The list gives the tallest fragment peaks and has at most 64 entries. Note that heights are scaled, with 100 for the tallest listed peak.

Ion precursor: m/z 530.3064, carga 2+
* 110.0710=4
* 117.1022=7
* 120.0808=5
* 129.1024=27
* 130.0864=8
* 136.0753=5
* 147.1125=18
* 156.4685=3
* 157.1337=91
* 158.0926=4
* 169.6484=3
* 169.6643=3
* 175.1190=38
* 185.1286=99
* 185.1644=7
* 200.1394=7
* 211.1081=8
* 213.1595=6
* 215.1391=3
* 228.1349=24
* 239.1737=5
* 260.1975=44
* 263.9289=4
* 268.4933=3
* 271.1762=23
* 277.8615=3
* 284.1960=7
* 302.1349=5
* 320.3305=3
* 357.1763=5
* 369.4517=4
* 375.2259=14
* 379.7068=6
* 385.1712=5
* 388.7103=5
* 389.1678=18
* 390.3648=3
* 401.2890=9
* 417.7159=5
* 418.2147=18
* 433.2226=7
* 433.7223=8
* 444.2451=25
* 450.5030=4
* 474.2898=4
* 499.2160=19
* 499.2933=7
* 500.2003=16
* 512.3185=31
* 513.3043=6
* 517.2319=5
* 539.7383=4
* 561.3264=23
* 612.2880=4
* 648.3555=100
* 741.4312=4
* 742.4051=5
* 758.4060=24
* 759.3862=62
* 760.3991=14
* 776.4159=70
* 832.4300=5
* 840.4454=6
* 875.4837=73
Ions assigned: 147.11 is y1, 260.20 is y2, 375.23 is y3, 474.29 is y4, 561.33 is y5, 648.36 is y6, 776.42 is y7, 388.71 is y7++, 875.48 is y8, 185.13 is b2, 284.20 is b3, 499.29 is b5, 129.10 is y1-H2O, 130.09 is y1-NH3, 758.41 is y7-H2O, 759.39 is y7-NH3, 379.71 is y7-H2O++, 157.13 is a2, 185.16 is int(LV-CO), 200.14 is int(VQ-CO), 213.16 is int(LV), 228.13 is int(VQ), 302.13 is int(SVD), 389.17 is int(SSVD)
Sequence: ALVQSSVDIK
Reliability: very high
PTMs: none
Formula: C46H82N12O16
Calculated mass: 1058.5972 Da
Error: +1.0 ppm
Explained intensity: 69%
Bond coverage: 8 of 9
Protein match: Ran-binding protein 3-like (RANBP3L, Q86VV4)
Protein positions: 100-109
Precursor neutral mass: 1058.598 Da
Stretches of unproven order: A1-L2

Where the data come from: Sample origin: Homo sapiens. Tandem mass spectra were obtained by HCD.